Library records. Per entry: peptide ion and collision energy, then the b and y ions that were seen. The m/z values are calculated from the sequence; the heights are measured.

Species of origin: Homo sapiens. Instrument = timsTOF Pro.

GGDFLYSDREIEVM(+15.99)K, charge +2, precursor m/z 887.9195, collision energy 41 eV
294.148  61 "y2+"; 377.146  15 "b4+"; 393.217  100 "y3+"; 490.230  28 "b5+"; 522.259  89 "y4+"; 635.343  62 "y5+"; 653.293  94 "b6+"; 740.325  49 "b7+";
764.386  51 "y6+"; 920.487  51 "y7+"; 1122.546  54 "y9+"; 1140.496  73 "b10+"; 1253.580  34 "b11+"; 1481.691  49 "b13+"

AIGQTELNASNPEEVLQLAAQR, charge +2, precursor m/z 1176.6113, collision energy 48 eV
303.178  21 "y2+"; 370.208  50 "b4+"; 374.215  62 "y3+"; 445.252  77 "y4+"; 471.256  36 "b5+"; 558.336  100 "y5+"; 600.299  8 "b6+"; 686.394  17 "y6+";
713.383  44 "b7+"; 799.478  71 "y7+"; 827.426  52 "b8+"; 898.463  46 "b9+"; 898.547  7 "y8+"; 985.495  36 "b10+"; 1027.589  26 "y9+"; 1099.538  15 "b11+";
1253.685  44 "y11+"; 1367.728  19 "y12+"; 1666.828  7 "b16+"

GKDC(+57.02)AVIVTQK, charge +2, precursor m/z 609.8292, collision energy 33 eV
275.171  21 "y2+"; 301.151  17 "b3+"; 376.219  100 "y3+"; 461.181  14 "b4+"; 475.287  62 "y4+"; 532.218  21 "b5+"; 588.372  85 "y5+"; 631.287  82 "b6+";
687.440  12 "y6+"; 744.371  29 "b7+"; 758.477  38 "y7+"; 843.439  25 "b8+"; 918.508  26 "y8+"; 944.487  14 "b9+"; 1033.535  31 "y9+"; 1072.546  14 "b10+"

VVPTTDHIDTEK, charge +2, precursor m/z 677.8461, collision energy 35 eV
276.155  56 "y2+"; 377.203  58 "y3+"; 492.230  45 "y4+"; 605.314  74 "y5+"; 742.373  73 "y6+"; 750.378  17 "b7+"; 857.400  90 "y7+"; 958.448  24 "y8+";
978.489  24 "b9+"; 1059.495  46 "y9+"; 1156.548  100 "y10+"

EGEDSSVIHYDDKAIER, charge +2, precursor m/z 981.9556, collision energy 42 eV
316.114  75 "b3+"; 616.378  58 "y5+"; 704.273  68 "b7+"; 846.432  100 "y7+"; 1146.554  14 "y9+"

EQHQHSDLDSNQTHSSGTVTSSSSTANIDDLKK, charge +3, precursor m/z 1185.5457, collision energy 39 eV
388.292  54 "y3+"; 395.167  66 "b3+"; 503.319  53 "y4+"; 944.894  100 "b17++"; 1018.001  53 "y20++"; 1090.455  58 "b9+"; 1226.024  71 "b23++"; 1233.091  79 "y24++";
1278.654  45 "y12+"; 1320.064  49 "b25++"; 1526.659  70 "b29++"

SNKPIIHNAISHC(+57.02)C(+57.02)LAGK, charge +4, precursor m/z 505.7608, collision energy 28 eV
204.134  92 "y2+"; 275.171  47 "y3+"; 327.203  50 "b6++"; 330.177  38 "b3+"; 388.255  50 "y4+"; 395.732  58 "b7++"; 423.191  100 "y7++"; 427.230  19 "b4+";
452.754  60 "b8++"; 466.707  58 "y8++"; 523.250  62 "y9++"; 540.314  51 "b5+"; 544.814  49 "b10++"; 548.286  64 "y5+"; 558.768  68 "y10++"; 588.330  77 "b11++";
615.790  45 "y11++"; 653.398  55 "b6+"; 684.319  50 "y12++"; 708.317  77 "y6+"; 740.861  46 "y13++"; 797.403  34 "y14++"; 816.890  31 "b14++"; 845.376  10 "y7+";
845.929  34 "y15++"; 932.408  54 "y8+"; 975.537  50 "b9+"; 1045.492  48 "y9+"; 1116.529  16 "y10+"; 1367.631  8 "y12+"

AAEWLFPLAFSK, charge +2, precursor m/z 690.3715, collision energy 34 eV
234.145  10 "y2+"; 272.124  47 "b3+"; 381.213  9 "y3+"; 452.250  2 "y4+"; 458.203  28 "b4+"; 565.334  9 "y5+"; 571.287  14 "b5+"; 662.387  98 "y6+";
718.356  12 "b6+"; 809.456  100 "y7+"; 922.540  17 "y8+"; 1108.619  15 "y9+"; 1146.598  5 "b10+"; 1237.662  9 "y10+"; 1308.699  2 "y11+"

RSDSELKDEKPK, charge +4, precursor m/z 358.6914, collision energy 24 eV
244.140  65 "b2+"; 244.166  51 "y2+"; 359.167  58 "b3+"; 372.261  17 "y3+"; 372.716  63 "y6++"; 446.199  72 "b4+"; 466.228  65 "b8++"; 501.303  20 "y4+";
575.242  100 "b5+"; 616.330  7 "y5+"; 638.325  26 "y11++"; 643.323  15 "b11++"; 688.326  64 "b6+"; 744.425  43 "y6+"; 816.421  18 "b7+"; 931.448  41 "b8+"